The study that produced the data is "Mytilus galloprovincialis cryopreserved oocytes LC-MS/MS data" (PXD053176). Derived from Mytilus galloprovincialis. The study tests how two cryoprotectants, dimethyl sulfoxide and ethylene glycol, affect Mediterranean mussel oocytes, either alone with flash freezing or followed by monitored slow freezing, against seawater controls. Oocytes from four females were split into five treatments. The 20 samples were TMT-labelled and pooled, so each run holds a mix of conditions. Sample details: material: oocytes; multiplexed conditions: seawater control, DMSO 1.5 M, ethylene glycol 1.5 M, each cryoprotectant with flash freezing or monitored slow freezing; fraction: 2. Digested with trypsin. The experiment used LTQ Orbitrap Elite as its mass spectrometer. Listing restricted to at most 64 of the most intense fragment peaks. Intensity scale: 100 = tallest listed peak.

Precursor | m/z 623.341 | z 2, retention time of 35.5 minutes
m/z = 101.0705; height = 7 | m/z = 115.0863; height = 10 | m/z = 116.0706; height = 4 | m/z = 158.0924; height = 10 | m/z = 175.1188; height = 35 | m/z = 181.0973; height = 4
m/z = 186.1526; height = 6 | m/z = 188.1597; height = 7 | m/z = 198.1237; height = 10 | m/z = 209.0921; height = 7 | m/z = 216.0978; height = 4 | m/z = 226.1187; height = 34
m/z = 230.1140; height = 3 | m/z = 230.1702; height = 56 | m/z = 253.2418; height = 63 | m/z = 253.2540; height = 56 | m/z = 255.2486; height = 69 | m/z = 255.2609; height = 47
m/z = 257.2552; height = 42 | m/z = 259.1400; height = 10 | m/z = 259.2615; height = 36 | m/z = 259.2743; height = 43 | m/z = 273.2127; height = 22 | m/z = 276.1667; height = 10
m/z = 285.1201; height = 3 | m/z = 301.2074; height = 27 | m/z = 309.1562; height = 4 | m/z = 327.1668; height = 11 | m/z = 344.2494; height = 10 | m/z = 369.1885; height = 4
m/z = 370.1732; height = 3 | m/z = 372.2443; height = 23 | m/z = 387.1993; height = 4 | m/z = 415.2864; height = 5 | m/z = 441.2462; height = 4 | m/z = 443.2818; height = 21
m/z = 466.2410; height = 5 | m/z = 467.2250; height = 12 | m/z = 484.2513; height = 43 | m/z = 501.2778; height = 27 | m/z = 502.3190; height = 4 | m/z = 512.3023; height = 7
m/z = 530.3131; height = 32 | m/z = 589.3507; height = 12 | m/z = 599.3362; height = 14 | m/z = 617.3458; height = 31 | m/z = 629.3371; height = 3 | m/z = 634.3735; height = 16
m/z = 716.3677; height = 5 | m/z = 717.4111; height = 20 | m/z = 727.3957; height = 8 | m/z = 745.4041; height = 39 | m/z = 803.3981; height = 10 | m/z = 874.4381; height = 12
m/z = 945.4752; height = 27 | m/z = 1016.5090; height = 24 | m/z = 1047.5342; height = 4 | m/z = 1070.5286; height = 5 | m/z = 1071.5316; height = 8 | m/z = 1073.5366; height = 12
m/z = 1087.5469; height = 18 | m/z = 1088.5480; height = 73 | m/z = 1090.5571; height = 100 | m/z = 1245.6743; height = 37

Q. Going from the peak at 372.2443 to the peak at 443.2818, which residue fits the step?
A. Gap of 71.0375 observed, consistent with residue mass 71.0371 for alanine (A).

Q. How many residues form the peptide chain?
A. 10 residues in total.

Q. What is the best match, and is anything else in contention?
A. (tmt)-AAASSQPQTR, probability 0.99

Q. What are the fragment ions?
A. 101.0705 [imm. Q], 158.0924 [y1-17], 175.1188 [y1], 230.1140 [internal AAS], 230.1702 [tag ion], 259.1400 [y2-17], 273.2127 [a1], 276.1667 [y2], 301.2074 [b1], 309.1562 [internal PQT-18], 327.1668 [internal PQT], 344.2494 [a2], 372.2443 [b2], 387.1993 [y3-17], 415.2864 [a3], 443.2818 [b3], 484.2513 [y4-17], 501.2778 [y4], 502.3190 [a4], 512.3023 [b4-18], 530.3131 [b4], 589.3507 [a5], 599.3362 [b5-18], 617.3458 [b5], 629.3371 [y5], 716.3677 [y6], 717.4111 [a6], 727.3957 [b6-18], 745.4041 [b6], 803.3981 [y7], 874.4381 [y8], 945.4752 [y9], 1245.6743 [precursor]

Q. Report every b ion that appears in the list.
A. b1, b2, b3, b4, b5 and b6.

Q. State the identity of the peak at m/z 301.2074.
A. m/z 301.2074 is due to b1, that is, the first residue (A), charge 1+.